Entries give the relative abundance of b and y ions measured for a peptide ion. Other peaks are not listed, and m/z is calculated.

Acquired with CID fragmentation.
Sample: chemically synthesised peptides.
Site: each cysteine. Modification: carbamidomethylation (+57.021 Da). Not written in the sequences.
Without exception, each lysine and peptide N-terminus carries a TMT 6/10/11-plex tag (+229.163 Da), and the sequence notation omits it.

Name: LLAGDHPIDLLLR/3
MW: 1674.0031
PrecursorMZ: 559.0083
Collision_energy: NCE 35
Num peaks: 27
175.12 4 y(1)
288.20 4 y(2)
315.20 3 y(5) 2+
343.25 7 b(1)
401.29 7 y(3)
418.75 92 b(6) 2+
420.27 81 y(7) 2+
456.34 5 b(2)
467.27 6 b(7) 2+
488.80 18 y(8) 2+
514.37 31 y(4)
523.81 16 b(8) 2+
527.38 6 b(3)
546.31 2 y(9) 2+
574.82 1 y(10) 2+
581.33 23 b(9) 2+
584.40 5 b(4)
610.34 2 y(11) 2+
629.40 61 y(5)
637.87 11 b(10) 2+
666.89 3 y(12) 2+
694.41 10 b(11) 2+
699.42 100 b(5)
742.48 27 y(6)
750.95 4 b(12) 2+
836.48 51 b(6)
839.53 100 y(7)

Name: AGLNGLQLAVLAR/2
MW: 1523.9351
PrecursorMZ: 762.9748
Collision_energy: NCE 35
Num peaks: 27
246.16 5 y(2)
301.21 42 b(1)
321.72 6 y(6) 2+
358.23 44 b(2)
359.24 16 y(3)
442.29 36 y(8) 2+
458.31 19 y(4)
470.80 6 y(9) 2+
471.31 57 b(3)
527.82 2 y(10) 2+
529.35 29 y(5)
584.36 22 y(11) 2+
585.36 66 b(4)
612.87 2 y(12) 2+
642.38 90 b(5)
755.46 83 b(6)
770.49 27 y(7)
883.57 100 y(8)
940.59 67 y(9)
996.60 43 b(8)
1054.64 98 y(10)
1067.64 73 b(9)
1166.71 74 b(10)
1167.72 48 y(11)
1224.74 97 y(12)
1279.79 36 b(11)
1350.83 59 b(12)

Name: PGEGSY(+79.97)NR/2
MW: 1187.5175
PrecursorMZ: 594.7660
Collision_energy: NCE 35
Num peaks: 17
175.12 19 y(1)
289.16 2 y(2)
310.12 1 y(4) 2+
327.22 3 b(1)
338.63 2 y(5) 2+
384.24 17 b(2)
403.15 1 y(6) 2+
513.29 100 b(3)
532.19 28 y(3)
570.31 32 b(4)
619.22 7 y(4)
657.34 19 b(5)
676.25 81 y(5)
805.29 7 y(6)
862.31 15 y(7)
900.37 15 b(6)
1014.41 53 b(7)

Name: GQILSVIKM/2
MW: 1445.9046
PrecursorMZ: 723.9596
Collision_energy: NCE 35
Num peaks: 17
287.19 13 b(1)
415.25 49 b(2)
507.32 50 y(2)
516.84 1 y(7) 2+
528.33 52 b(3)
580.87 1 y(8) 2+
620.40 46 y(3)
641.42 65 b(4)
649.43 100 b(8) 2+
719.47 2 y(4)
728.45 22 b(5)
806.50 67 y(5)
827.52 35 b(6)
919.58 65 y(6)
940.60 38 b(7)
1032.67 25 y(7)
1160.73 9 y(8)

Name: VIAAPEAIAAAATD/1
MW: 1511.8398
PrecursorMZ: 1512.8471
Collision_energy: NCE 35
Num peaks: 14
442.32 9 b(2)
513.36 28 b(3)
584.40 67 b(4)
681.45 2 b(5)
810.49 28 b(6)
881.53 60 b(7)
929.46 7 y(10)
994.61 86 b(8)
1000.49 2 y(11)
1065.65 80 b(9)
1136.69 94 b(10)
1207.72 100 b(11)
1278.76 74 b(12)
1379.81 39 b(13)

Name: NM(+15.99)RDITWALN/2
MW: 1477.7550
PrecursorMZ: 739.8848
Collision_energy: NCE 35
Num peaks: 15
503.26 2 y(4)
568.28 2 y(9) 2+
581.80 13 b(7) 2+
604.31 2 y(5)
617.32 51 b(8) 2+
647.35 2 b(3)
673.86 100 b(9) 2+
717.39 27 y(6)
762.38 11 b(4)
875.46 4 b(5)
976.51 4 b(6)
988.52 2 y(8)
1135.56 2 y(9)
1162.59 4 b(7)
1233.62 5 b(8)

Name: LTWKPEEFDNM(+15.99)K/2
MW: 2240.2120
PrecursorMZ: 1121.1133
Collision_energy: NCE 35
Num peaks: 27
343.25 3 b(1)
376.28 7 y(1)
444.30 6 b(2)
523.31 2 y(2)
630.38 4 b(3)
637.35 34 y(3)
671.89 1 b(7) 2+
752.38 5 y(4)
802.94 14 b(9) 2+
806.43 6 y(9) 2+
859.96 1 b(10) 2+
899.45 18 y(5)
949.99 22 y(11) 2+
987.64 97 b(4)
1028.49 10 y(6)
1084.69 8 b(5)
1157.53 2 y(7)
1213.73 13 b(6)
1254.59 52 y(8)
1342.78 20 b(7)
1489.85 9 b(8)
1604.87 100 b(9)
1611.85 13 y(9)
1718.92 5 b(10)
1797.92 4 y(10)
1865.95 3 b(11)
1898.97 7 y(11)

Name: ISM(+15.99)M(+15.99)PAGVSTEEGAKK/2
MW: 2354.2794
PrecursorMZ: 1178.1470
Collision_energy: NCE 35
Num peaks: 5
861.59 67 y(4)
990.63 67 y(5)
1307.76 67 y(8)
1494.70 33 b(12)
1631.94 100 y(12)

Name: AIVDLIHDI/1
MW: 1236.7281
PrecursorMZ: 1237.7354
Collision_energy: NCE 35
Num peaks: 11
384.19 2 y(3)
414.29 5 b(2)
513.36 7 b(3)
628.39 64 b(4)
725.38 3 y(6)
741.47 63 b(5)
824.45 3 y(7)
854.55 100 b(6)
937.54 4 y(8)
991.61 35 b(7)
1106.64 88 b(8)

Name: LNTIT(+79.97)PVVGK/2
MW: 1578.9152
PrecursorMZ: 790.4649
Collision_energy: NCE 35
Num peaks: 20
343.25 8 b(1)
376.28 16 y(1)
433.30 11 y(2)
457.30 6 b(2)
511.80 1 y(7) 2+
532.37 10 y(3)
558.34 25 b(3)
562.32 2 y(8) 2+
619.34 1 y(9) 2+
631.43 5 y(4)
671.43 13 b(4)
728.49 100 y(5)
852.44 2 b(5)
909.50 3 y(6)
1022.58 2 y(7)
1048.56 4 b(7)
1123.63 2 y(8)
1147.63 6 b(8)
1204.65 4 b(9)
1237.68 4 y(9)

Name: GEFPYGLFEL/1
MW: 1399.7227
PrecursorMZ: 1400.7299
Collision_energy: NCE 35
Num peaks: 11
416.23 2 b(2)
563.30 11 b(3)
578.32 2 y(5)
660.36 2 b(4)
823.42 8 b(5)
838.43 5 y(7)
880.44 14 b(6)
985.50 6 y(8)
993.52 25 b(7)
1140.59 23 b(8)
1269.64 100 b(9)

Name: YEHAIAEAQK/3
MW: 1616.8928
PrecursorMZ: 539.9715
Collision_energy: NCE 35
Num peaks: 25
252.67 2 y(2) 2+
288.19 3 y(3) 2+
330.17 43 b(3) 2+
365.69 38 b(4) 2+
376.28 42 y(1)
388.23 3 y(5) 2+
393.23 3 b(1)
422.23 26 b(5) 2+
444.77 8 y(6) 2+
457.75 26 b(6) 2+
480.29 6 y(7) 2+
504.33 57 y(2)
522.28 100 b(2)
548.82 3 y(8) 2+
557.79 29 b(8) 2+
575.37 38 y(3)
613.34 5 y(9) 2+
621.82 37 b(9) 2+
659.34 12 b(3)
704.41 25 y(4)
730.37 18 b(4)
775.45 26 y(5)
843.46 8 b(5)
888.54 3 y(6)
914.49 3 b(6)

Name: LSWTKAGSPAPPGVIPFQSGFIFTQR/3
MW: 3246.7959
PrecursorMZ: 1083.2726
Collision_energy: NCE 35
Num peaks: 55
404.23 2 y(3)
430.29 2 b(2)
537.84 3 b(5) 2+
551.29 4 y(4)
573.36 4 b(6) 2+
601.87 7 b(7) 2+
616.37 2 b(3)
645.38 24 b(8) 2+
664.38 10 y(5)
693.91 4 b(9) 2+
717.41 2 b(4)
720.89 4 y(12) 2+
729.43 51 b(10) 2+
777.96 6 b(11) 2+
811.45 2 y(6)
826.48 1 b(12) 2+
847.46 3 y(15) 2+
854.99 15 b(13) 2+
868.47 5 y(7)
895.98 73 y(16) 2+
904.53 37 b(14) 2+
955.50 9 y(8)
961.07 59 b(15) 2+
980.03 9 y(18) 2+
1009.60 2 b(16) 2+
1023.54 3 y(19) 2+
1052.05 4 y(20) 2+
1074.67 1 b(5)
1145.71 4 b(6)
1147.16 4 b(18) 2+
1190.68 2 b(19) 2+
1202.73 4 b(7)
1219.19 1 b(20) 2+
1230.63 4 y(10)
1266.20 1 y(22) 2+
1289.76 19 b(8)
1292.72 3 b(21) 2+
1316.73 5 y(23) 2+
1327.68 100 y(11)
1349.26 3 b(22) 2+
1386.81 1 b(9)
1409.77 4 y(24) 2+
1422.80 3 b(23) 2+
1440.76 23 y(12)
1453.28 12 y(25) 2+
1457.85 64 b(10)
1537.35 3 b(25) 2+
1539.83 3 y(13)
1596.85 4 y(14)
1693.91 12 y(15)
1790.96 25 y(16)
1808.05 3 b(14)
1862.00 2 y(17)
1921.13 9 b(15)
1959.05 5 y(18)

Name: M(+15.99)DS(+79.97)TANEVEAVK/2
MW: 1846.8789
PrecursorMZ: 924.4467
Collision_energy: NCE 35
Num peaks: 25
376.28 100 y(1)
377.21 22 b(1)
475.34 33 y(2)
492.23 46 b(2)
509.29 1 y(7) 2+
546.38 63 y(3)
595.33 2 y(9) 2+
659.23 6 b(3)
675.42 50 y(4)
678.83 3 y(10) 2+
760.28 6 b(4)
774.49 47 y(5)
831.32 50 b(5)
903.53 32 y(6)
945.36 10 b(6)
1017.58 43 y(7)
1074.40 20 b(7)
1088.61 29 y(8)
1173.47 26 b(8)
1189.66 89 y(9)
1302.51 24 b(9)
1356.66 59 y(10)
1373.55 25 b(10)
1471.69 9 y(11)
1472.62 44 b(11)